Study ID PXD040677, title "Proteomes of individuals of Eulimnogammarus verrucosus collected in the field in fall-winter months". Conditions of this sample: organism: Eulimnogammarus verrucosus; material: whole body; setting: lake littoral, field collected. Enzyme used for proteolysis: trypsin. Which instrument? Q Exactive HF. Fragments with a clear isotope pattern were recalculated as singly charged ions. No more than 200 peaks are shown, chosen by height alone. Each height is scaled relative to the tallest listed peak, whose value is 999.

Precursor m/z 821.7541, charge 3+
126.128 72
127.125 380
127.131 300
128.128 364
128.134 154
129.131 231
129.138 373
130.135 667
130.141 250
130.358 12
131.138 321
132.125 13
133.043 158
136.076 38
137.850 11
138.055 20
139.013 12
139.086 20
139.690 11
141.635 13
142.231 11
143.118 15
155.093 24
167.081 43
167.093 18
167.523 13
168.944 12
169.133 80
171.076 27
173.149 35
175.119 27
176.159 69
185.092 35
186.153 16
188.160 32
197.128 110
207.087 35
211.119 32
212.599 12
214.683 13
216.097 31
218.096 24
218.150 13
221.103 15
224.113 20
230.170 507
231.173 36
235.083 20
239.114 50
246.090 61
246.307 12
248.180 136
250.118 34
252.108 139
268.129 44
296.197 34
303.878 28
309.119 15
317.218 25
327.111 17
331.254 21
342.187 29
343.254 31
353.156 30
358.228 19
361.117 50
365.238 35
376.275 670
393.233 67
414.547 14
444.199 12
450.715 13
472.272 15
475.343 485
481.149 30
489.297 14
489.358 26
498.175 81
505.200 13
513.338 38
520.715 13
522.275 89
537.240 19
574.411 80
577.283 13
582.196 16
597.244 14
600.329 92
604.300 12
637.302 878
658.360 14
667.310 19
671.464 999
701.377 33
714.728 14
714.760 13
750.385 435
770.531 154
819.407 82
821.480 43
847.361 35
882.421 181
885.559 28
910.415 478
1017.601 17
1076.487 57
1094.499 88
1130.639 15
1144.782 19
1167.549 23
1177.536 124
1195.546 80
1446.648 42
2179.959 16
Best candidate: (tmt)-YEDIC(cam)PSTHN(deam)MDVPVVK(tmt) (50%) / (tmt)-YEDIC(cam)PSTHNMDVPVVK(tmt) with an M+1 precursor (40%)
Neutral mass: 2462.240 Da
Annotation, assuming the first: 671.464 (y4); 637.302 (b3); 376.275 (y1); 130.135 (tag reporter); 230.170 (tag ion); 475.343 (y2); 910.415 (b5); 750.385 (b4); 127.125 (tag reporter); 129.138 (tag reporter); 128.128 (tag reporter); 131.138 (tag reporter); 127.131 (tag reporter); 130.141 (tag reporter); 129.131 (tag reporter); 882.421 (a5); 133.043 (imm. C(cam)); 128.134 (tag reporter); 770.531 (y5); 1177.536 (b8-H2O); 197.128 (VP internal); 522.275 (b2); 1094.499 (b7); 574.411 (y3); 1195.546 (b8); 169.133 (VP-CO internal); 126.128 (tag reporter); 393.233 (b1); 1076.487 (b7-H2O); 239.114 (TH internal); 167.081 (PS-H2O internal); 136.076 (imm. Y); 231.173 (tag ion+i); 847.361 (b12^2); 185.092 (PS internal); 365.238 (a1); 296.197 (VPV internal); 211.119 (TH-CO internal); 885.559 (y6); 1167.549 (a8); 221.103 (TH-H2O internal)